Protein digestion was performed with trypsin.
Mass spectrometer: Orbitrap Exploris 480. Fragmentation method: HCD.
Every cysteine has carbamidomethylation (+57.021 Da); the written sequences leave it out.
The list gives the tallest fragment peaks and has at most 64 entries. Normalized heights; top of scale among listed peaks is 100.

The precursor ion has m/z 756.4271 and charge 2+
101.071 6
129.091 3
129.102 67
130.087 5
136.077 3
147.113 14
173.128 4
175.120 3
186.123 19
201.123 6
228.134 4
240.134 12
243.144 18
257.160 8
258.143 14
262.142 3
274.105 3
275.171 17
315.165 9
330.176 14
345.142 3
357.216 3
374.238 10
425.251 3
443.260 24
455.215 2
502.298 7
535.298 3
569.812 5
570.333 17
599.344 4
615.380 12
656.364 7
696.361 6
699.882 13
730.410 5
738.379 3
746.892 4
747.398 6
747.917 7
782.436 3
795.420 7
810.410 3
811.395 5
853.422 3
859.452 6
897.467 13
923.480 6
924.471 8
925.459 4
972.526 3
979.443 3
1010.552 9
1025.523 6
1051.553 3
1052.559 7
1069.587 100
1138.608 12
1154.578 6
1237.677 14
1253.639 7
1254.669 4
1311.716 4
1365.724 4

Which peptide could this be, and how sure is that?
ISGGKPLEDIQVQK, near certain

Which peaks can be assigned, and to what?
{"imm(Q)": 101.071, "y1-H2O": 129.102, "y1-NH3": 130.087, "y1": 147.113, "a2": 173.128, "int GK": 186.123, "b2": 201.123, "int QV": 228.134, "b3-H2O": 240.134, "int GGK": 243.144, "y2-H2O": 257.160, "b3": 258.143, "y2": 275.171, "b4": 315.165, "int SGGK": 330.176, "y3-NH3": 357.216, "y3": 374.238, "b5-H2O": 425.251, "b5": 443.260, "int PLED": 455.215, "y4": 502.298, "y9^2": 535.298, "b11^2": 569.812, "y10^2": 599.344, "y5": 615.380, "y12^2": 656.364, "y13^2": 699.882, "y6": 730.410, "p-NH3^2": 747.917, "b8": 782.436, "y7": 859.452, "b9": 897.467, "y8": 972.526, "b10": 1010.552, "y9-NH3": 1052.559, "y9": 1069.587, "b11": 1138.608, "b12": 1237.677, "y12": 1311.716, "b13": 1365.724}

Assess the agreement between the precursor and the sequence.
The theoretical m/z is 756.4250, which gives an error of +2.7 ppm.

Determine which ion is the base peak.
m/z 1069.587 is assigned as y9, that is, the last 9 residues (PLEDIQVQK), charge 1+.

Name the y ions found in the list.
y1, y2, y3, y4, y5, y6, y7, y8, y9, y10, y12 and y13.

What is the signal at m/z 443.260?
Identity of m/z 443.260: b5 - the first 5 residues (ISGGK), charge 1+.